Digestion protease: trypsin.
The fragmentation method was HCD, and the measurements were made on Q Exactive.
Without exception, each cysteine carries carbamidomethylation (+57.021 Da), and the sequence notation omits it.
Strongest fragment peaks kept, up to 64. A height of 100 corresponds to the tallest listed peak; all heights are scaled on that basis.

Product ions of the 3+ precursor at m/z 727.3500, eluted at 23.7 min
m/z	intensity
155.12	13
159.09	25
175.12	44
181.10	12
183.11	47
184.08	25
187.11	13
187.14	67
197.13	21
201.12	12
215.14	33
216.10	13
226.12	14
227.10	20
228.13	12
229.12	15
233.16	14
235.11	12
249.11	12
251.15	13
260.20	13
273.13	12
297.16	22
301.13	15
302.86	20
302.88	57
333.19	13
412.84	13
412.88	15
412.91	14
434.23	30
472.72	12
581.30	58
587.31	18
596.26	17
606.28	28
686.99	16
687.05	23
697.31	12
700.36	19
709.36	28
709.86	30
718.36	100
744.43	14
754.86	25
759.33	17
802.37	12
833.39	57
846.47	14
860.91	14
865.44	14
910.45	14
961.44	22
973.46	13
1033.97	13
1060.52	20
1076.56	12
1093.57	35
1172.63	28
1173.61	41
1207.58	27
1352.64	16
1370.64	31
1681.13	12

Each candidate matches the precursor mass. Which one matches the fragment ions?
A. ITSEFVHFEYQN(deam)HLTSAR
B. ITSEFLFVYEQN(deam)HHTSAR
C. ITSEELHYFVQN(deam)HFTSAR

ITSEELHYFVQN(deam)HFTSAR (C).

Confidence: very strong, 98%
Fragment ions: 175.12 [y1], 187.14 [a2], 197.13 [b2-H2O], 215.14 [b2], 228.13 [internal VQ], 251.15 [internal LH], 273.13 [internal HY-CO], 301.13 [internal HY], 333.19 [y3], 434.23 [y4], 472.72 [y8-NH3^2], 581.30 [y5], 700.36 [y6-H2O], 718.36 [y6], 833.39 [y7], 961.44 [y8], 973.46 [b8], 1033.97 [y17^2], 1060.52 [y9], 1207.58 [y10], 1352.64 [y11-H2O], 1370.64 [y11]